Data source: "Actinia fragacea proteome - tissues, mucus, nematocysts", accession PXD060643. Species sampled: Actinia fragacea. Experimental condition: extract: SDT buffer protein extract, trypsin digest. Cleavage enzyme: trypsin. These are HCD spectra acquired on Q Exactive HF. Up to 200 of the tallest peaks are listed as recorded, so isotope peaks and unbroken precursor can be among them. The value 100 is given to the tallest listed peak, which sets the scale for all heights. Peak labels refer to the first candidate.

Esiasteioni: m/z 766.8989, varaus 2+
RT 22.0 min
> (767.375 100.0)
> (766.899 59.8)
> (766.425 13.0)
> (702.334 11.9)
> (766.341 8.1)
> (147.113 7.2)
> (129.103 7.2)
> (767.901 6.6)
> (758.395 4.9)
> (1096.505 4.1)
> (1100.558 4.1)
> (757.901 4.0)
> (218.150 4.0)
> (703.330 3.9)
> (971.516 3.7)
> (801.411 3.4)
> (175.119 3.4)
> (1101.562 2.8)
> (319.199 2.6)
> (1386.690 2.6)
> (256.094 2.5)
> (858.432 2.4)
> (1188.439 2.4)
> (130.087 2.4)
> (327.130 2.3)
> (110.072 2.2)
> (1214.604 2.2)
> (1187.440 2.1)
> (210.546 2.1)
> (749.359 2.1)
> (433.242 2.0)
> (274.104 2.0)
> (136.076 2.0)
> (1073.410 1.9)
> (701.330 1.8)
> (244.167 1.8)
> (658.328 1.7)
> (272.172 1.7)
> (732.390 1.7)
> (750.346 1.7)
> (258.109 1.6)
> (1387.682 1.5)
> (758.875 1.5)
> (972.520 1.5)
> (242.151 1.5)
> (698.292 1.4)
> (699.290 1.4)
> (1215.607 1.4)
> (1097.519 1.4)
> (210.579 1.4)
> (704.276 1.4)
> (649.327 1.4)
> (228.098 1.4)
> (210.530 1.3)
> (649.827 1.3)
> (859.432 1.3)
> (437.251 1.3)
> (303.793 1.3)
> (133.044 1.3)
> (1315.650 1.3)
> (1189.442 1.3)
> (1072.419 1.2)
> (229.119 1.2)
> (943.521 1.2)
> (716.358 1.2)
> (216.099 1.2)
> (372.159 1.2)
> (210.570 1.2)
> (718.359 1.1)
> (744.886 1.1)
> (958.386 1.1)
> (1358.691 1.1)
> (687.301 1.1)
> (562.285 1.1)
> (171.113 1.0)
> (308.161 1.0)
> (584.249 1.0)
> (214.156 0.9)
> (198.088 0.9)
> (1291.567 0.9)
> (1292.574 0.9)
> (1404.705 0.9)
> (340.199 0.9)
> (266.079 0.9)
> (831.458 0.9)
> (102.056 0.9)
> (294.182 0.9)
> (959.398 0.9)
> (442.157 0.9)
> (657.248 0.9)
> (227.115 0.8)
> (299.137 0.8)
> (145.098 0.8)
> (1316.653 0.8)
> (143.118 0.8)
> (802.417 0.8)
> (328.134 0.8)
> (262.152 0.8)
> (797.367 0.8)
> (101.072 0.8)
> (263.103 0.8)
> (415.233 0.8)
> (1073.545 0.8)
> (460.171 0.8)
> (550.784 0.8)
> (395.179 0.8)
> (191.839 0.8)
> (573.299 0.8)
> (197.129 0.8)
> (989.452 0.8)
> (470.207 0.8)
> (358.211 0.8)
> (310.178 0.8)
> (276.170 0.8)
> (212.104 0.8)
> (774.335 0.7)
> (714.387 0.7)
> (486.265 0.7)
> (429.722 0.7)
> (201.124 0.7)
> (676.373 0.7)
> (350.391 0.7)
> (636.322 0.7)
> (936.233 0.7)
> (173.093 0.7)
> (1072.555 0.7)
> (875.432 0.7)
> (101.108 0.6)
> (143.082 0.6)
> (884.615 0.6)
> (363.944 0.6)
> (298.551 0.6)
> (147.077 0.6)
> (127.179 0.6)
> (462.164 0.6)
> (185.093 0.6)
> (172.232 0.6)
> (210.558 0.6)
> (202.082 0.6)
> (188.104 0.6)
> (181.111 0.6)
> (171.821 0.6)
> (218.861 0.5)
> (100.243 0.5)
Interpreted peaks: 147.113 -> y_1 +K; 218.150 -> y_2 +A; 319.199 -> y_3 +T; 433.242 -> y_4 +N; 562.285 -> y_5 +E; 732.390 -> y_7 +GL; 831.458 -> y_8 +V; 573.299 -> b_5; 801.411 -> b_7 +EV; 858.432 -> b_8 +G; 429.722 -> b_8++; 971.516 -> b_9 +L; 486.265 -> b_9++; 1100.558 -> b_10 +E; 550.784 -> b_10++; 1214.604 -> b_11 +N; 1315.650 -> b_12 +T; 658.328 -> b_12++; 1386.690 -> b_13 +A; 129.103 -> y_1-H2O; 130.087 -> y_1-NH3; 201.124 -> y_2-NH3; 415.233 -> y_4-H2O; 227.115 -> b_2-NH3; 649.327 -> b_12-H2O++; 943.521 -> a_9; 1358.691 -> a_13; 757.901 -> precursor-H2O++; 766.899 -> precursor++; 143.118 -> GL-CO internal; 145.098 -> TA-CO internal; 171.113 -> GL internal; 173.093 -> TA internal; 188.104 -> NT-CO internal; 198.088 -> NT-H2O internal; 216.099 -> NT internal; 229.119 -> VE internal; 101.108 -> immonium K; 102.056 -> immonium E; 649.827 -> b_12-H2O++ M+1; 802.417 -> b_7 M+1; 859.432 -> b_8 M+1; 972.520 -> b_9 M+1; 1101.562 -> b_10 M+1; 1215.607 -> b_11 M+1; 1316.653 -> b_12 M+1; 1387.682 -> b_13 M+1
Hits: {"SRETVEVGLENTAK": "99%"}
Modifications: none; Calculated mass: 1531.7842 Da; Mass error: -0.6 ppm; Share of listed intensity explained: 36%; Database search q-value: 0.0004; Neutral mass: 1531.783 Da; Residues whose order the peaks leave open: S1-V5